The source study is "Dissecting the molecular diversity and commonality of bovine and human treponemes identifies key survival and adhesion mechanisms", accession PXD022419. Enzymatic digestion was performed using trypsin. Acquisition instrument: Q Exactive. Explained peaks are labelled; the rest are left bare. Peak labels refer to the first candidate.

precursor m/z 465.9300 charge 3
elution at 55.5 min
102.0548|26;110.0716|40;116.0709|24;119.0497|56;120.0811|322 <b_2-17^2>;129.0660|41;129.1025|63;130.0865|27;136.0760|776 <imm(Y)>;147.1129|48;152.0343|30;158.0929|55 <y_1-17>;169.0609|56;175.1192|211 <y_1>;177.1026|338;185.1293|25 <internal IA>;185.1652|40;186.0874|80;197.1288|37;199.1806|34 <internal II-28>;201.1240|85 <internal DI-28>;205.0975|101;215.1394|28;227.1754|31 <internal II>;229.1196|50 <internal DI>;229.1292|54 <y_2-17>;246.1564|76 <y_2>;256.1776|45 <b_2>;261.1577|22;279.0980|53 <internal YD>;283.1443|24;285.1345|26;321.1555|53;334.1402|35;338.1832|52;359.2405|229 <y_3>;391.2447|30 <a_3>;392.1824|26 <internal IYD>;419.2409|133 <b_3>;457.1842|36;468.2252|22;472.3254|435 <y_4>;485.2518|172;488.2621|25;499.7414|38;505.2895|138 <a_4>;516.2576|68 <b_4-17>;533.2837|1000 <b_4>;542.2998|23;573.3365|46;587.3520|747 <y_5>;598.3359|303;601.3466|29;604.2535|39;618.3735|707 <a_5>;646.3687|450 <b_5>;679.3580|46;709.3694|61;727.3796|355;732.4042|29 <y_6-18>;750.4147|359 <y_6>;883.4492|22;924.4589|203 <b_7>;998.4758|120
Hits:
- RVYNIYDIIAR (confidence 0.99)
Modified residues: none | Calculated mass: 1394.7670 Da | Precursor error: +0.8 ppm | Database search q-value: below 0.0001
Probably co-isolated: GQIVDGFHFTFK [z=3] - 147.1129 [y_1], 186.0874 [b_2], 542.2998 [y_4], 679.3580 [y_5], 883.4492 [y_7], 998.4758 [y_8]